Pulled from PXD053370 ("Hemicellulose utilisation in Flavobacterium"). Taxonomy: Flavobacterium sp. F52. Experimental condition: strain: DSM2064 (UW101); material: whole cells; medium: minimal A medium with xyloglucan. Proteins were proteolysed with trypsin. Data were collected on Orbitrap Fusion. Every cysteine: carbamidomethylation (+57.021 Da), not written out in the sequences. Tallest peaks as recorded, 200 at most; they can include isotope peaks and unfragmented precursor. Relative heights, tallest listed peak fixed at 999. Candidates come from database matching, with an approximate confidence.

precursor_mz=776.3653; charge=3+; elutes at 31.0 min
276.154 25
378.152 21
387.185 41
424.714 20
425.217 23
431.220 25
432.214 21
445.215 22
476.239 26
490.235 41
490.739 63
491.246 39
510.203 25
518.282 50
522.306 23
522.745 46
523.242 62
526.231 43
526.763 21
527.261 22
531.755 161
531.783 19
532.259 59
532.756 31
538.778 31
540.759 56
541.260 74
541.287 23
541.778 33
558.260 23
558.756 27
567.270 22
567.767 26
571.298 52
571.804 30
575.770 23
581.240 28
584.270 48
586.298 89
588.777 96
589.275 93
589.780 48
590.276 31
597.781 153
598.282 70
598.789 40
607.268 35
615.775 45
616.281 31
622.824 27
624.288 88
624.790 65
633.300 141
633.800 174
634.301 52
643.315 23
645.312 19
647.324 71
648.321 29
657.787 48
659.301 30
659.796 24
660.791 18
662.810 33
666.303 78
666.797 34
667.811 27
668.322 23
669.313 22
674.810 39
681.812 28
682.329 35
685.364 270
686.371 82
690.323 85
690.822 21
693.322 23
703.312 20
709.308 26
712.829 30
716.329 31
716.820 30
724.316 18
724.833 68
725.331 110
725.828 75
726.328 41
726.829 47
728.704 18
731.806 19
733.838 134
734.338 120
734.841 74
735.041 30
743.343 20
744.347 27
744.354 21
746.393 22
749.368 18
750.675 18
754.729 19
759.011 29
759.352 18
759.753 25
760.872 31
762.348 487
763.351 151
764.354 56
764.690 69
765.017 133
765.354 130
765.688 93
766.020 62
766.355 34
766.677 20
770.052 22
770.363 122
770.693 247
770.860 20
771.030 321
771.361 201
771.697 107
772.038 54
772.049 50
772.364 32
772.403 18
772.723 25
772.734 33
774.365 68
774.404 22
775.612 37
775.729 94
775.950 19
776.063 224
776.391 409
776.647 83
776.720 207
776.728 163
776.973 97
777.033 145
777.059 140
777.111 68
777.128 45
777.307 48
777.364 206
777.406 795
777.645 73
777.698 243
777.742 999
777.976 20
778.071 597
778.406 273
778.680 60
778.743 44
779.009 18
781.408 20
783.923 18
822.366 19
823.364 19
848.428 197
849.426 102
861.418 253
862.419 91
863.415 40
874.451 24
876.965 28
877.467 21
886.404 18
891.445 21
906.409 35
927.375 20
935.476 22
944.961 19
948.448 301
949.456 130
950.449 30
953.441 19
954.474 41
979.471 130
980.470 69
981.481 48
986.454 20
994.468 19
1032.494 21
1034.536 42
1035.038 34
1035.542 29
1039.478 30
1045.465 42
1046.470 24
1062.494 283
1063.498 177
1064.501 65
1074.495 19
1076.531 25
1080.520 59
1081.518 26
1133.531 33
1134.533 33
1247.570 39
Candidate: YATHLVYMTNANSVDELEEK
Reliability: 99%
Modified residues: none
Theoretical neutral mass: 2326.0787 Da
Precursor mass error: -2.0 ppm
Explained intensity: 48%
Backbone bonds with an ion: 13 of 19
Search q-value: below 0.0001
Order not fixed by the main ion series: Y1-L5, L17-E18, E19-K20
Identified fragments:
  276.15 y2
  387.19 y3-H2O
  424.71 b7++
  490.24 b8++
  510.20 internal-YMTN
  518.28 y4
  522.75 y9-H2O++
  523.24 y9-NH3++
  531.76 y9++
  532.26 y9++ isotope
  532.76 y9++ 2nd isotope
  540.76 b9++
  541.26 b9++ isotope
  558.26 y10-H2O++
  558.76 y10-NH3++
  567.27 y10++
  567.77 y10++ isotope
  586.30 b5
  588.78 b10-H2O++
  589.28 b10-H2O++ isotope
  589.78 b10-H2O++ 2nd isotope
  597.78 b10++
  598.28 b10++ isotope
  598.79 b10++ 2nd isotope
  615.78 y11-NH3++
  616.28 y11-NH3++ isotope
  624.29 y11++
  624.79 y11++ isotope
  633.30 b11++
  633.80 b11++ isotope
  634.30 b11++ 2nd isotope
  647.32 y5
  648.32 y5 isotope
  666.30 y12-NH3++
  674.81 y12++
  681.81 b12-NH3++
  685.36 b6
  686.37 b6 isotope
  690.32 b12++
  690.82 b12++ isotope
  724.83 b13-H2O++
  725.33 b13-NH3++
  725.83 b13-NH3++ isotope
  726.33 b13-NH3++ 2nd isotope
  726.83 b13-NH3++ 3rd isotope
  733.84 b13++
  734.34 b13++ isotope
  734.84 b13++ 2nd isotope
  744.35 y6-H2O
  762.35 y6
  763.35 y6 isotope
  764.35 y6 2nd isotope
  770.36 prec-H2O+++
  770.69 prec-NH3+++
  771.03 prec-NH3+++ isotope
  771.36 prec-NH3+++ 2nd isotope
  771.70 prec-NH3+++ 3rd isotope
  774.37 b14-H2O++
  848.43 b7
  849.43 b7 isotope
  861.42 y7
  862.42 y7 isotope
  863.42 y7 2nd isotope
  948.45 y8
  949.46 y8 isotope
  953.44 b17-NH3++
  979.47 b8
  980.47 b8 isotope
  981.48 b8 2nd isotope
  1045.47 y9-NH3
  1046.47 y9-NH3 isotope
  1062.49 y9
  1063.50 y9 isotope
  1064.50 y9 2nd isotope
  1080.52 b9
  1081.52 b9 isotope
  1133.53 y10
  1134.53 y10 isotope
  1247.57 y11